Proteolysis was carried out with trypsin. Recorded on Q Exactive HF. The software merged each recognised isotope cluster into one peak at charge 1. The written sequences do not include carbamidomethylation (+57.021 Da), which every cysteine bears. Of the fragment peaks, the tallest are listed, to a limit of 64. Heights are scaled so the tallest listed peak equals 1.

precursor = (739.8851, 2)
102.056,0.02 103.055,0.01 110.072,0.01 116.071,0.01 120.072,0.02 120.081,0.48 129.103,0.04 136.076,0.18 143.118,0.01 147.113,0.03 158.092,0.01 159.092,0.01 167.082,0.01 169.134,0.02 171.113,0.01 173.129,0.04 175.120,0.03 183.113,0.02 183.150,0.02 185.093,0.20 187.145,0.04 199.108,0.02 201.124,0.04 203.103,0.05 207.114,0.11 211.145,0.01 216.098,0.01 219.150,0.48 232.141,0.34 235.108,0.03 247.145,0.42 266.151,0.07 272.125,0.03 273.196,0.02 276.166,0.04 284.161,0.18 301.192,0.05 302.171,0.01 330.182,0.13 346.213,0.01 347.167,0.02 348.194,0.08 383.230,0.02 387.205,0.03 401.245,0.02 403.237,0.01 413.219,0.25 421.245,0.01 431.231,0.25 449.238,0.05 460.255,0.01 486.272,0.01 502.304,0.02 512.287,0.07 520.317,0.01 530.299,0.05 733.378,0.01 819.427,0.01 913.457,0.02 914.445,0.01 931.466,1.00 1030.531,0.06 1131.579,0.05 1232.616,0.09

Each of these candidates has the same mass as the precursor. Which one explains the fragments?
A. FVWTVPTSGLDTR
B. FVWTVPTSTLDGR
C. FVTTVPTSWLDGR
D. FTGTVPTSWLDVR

C; FVTTVPTSWLDGR. Matched b and y ions by option: 4 for A, 6 for B, 11 for C and 2 for D.

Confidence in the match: 99%
Annotation:
931.47: y_8
219.15: a_2
120.08: F immonium
247.15: b_2
232.14: y_2
431.23: b_4-H2O
185.09: int(TT-H2O)
284.16: int(VTT-H2O)
330.18: b_3-H2O
1232.62: y_11
348.19: b_3
1030.53: y_9
530.30: b_5-H2O
1131.58: y_10
203.10: int(TT)
449.24: b_4
201.12: int(VT)
173.13: int(VT-CO)
175.12: y_1
387.21: int(SWL)
913.46: y_8-H2O
347.17: y_3
199.11: int(PT)
183.11: int(VT-H2O)
302.17: int(VTT)
158.09: y_1-NH3
171.11: int(PT-CO)
159.09: W immonium
421.25: a_4
914.45: y_8-NH3
460.26: y_4